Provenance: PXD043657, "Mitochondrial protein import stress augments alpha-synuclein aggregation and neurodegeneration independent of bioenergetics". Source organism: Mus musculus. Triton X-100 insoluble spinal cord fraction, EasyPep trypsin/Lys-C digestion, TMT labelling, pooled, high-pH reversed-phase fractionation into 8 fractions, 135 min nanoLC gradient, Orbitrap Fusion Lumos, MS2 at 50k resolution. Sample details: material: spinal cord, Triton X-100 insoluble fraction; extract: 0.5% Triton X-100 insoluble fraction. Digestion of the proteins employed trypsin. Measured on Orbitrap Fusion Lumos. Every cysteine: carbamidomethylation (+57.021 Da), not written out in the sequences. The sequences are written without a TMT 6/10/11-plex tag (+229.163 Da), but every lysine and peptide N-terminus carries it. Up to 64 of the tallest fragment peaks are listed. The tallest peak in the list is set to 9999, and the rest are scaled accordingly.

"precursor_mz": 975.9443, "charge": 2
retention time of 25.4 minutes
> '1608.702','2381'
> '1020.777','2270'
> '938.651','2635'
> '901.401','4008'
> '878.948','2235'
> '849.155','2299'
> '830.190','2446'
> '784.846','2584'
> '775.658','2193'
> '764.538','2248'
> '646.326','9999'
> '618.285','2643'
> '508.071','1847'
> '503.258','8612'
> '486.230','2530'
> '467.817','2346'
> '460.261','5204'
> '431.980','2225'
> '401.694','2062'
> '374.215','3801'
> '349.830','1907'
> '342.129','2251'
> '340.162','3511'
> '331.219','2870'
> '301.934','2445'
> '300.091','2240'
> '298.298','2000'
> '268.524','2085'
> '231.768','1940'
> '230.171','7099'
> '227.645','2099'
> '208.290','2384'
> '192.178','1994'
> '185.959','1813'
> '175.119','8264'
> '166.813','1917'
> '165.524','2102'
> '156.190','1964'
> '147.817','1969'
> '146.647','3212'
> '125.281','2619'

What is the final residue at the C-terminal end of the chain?
Arginine [R].

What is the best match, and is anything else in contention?
1. TEADSTSEGPEDEAQR | 99%

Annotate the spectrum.
  175.12 y1
  230.17 whole tag
  331.22 b1
  342.13 int. PED
  374.22 y3
  460.26 b2
  486.23 y4-NH3
  503.26 y4
  618.29 y5
  646.33 b4
  901.40 y8

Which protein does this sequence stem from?
Inverted formin-2 (Inf2, Q0GNC1), residues 1168 to 1183.

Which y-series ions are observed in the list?
y1, y3, y4, y5 and y8.

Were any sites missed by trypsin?
No site was missed.

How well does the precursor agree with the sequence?
Compared with the calculated m/z (975.9399), the error amounts to +4.5 ppm.